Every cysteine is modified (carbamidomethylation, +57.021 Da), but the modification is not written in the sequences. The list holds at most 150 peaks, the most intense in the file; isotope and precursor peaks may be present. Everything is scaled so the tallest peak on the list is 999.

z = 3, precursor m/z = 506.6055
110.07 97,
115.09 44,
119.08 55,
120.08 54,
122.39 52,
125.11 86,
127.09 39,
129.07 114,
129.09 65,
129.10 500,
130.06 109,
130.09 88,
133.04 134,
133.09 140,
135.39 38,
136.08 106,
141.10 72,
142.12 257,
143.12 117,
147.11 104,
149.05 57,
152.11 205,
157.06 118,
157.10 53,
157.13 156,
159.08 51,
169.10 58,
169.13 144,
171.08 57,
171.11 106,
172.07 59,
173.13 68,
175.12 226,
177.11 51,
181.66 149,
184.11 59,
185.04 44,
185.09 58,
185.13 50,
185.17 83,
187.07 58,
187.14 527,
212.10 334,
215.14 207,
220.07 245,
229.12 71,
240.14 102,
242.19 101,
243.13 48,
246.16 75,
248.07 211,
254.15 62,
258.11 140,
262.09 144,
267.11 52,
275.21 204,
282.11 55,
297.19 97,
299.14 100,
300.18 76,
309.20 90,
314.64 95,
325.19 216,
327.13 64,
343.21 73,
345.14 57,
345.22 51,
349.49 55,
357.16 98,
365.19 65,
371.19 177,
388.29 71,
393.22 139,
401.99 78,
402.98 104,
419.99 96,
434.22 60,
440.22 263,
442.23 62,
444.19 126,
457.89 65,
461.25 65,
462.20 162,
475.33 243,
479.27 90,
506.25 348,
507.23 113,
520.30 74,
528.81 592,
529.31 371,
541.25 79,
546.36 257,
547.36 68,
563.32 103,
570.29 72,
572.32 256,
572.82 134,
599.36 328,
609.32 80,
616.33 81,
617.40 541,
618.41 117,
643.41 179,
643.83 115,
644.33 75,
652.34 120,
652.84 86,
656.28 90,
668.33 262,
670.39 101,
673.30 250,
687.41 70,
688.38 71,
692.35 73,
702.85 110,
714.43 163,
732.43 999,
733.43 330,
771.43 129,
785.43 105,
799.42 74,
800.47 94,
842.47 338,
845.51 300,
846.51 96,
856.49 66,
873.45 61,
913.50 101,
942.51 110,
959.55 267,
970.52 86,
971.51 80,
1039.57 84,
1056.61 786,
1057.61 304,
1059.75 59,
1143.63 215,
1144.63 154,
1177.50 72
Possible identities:
1) LTCSPNIDAASLKK (almost certain)
PTMs: only the fixed ones; Mass error: +1.8 ppm; Matched intensity: 59%; Cleavages seen: 13 of 13; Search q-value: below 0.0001; Protein: Proteasome-associated ATPase (mpa, P9WQN5); Taxon: Mycobacterium tuberculosis; Observed mass: 1516.795 Da; Order not fixed by the main ion series: none
Peak identities: 147.11 = y1 +K | 275.21 = y2 +K | 388.29 = y3 +L | 475.33 = y4 +S | 546.36 = y5 +A | 617.40 = y6 +A | 309.20 = y6^2 | 732.43 = y7 +D | 845.51 = y8 +I | 959.55 = y9 +N | 1056.61 = y10 +P | 528.81 = y10^2 | 1143.63 = y11 +S | 572.32 = y11^2 | 652.34 = y12^2 +C | 702.85 = y13^2 +T | 215.14 = b2 +LT | 462.20 = b4 +CS | 673.30 = b6 +PN | 129.10 = y1-H2O | 130.09 = y1-NH3 | 942.51 = y9-NH3 | 1039.57 = y10-NH3 | 520.30 = y10-NH3^2 | 563.32 = y11-H2O^2 | 643.83 = y12-NH3^2 | 357.16 = b3-H2O | 444.19 = b4-H2O | 541.25 = b5-H2O | 656.28 = b6-NH3 | 187.14 = a2 | 157.10 = int(SP-CO) | 159.08 = int(AS) | 184.11 = int(PN-CO) | 185.09 = int(SP) | 187.07 = int(DA) | 212.10 = int(PN) | 220.07 = int(CS-CO) | 229.12 = int(ID) | 242.19 = int(LK) | 248.07 = int(CS) | 258.11 = int(DAA) | 262.09 = int(TC) | 299.14 = int(SPN) | 325.19 = int(PNI) | 371.19 = int(IDAA) | 440.22 = int(PNID) | 133.04 = imm(C(cam)) | 529.31 = y10^2 M+1 | 572.82 = y11^2 M+1 | 618.41 = y6 M+1 | 644.33 = y12-NH3^2 M+1 | 652.84 = y12^2 M+1 | 733.43 = y7 M+1 | 1057.61 = y10 M+1 | 1144.63 = y11 M+1

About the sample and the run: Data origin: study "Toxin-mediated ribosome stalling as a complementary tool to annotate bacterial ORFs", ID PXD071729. Organism(s): Mycobacterium tuberculosis H37Rv. Proteins were cut into peptides with trypsin. Spectrometer: Orbitrap Eclipse.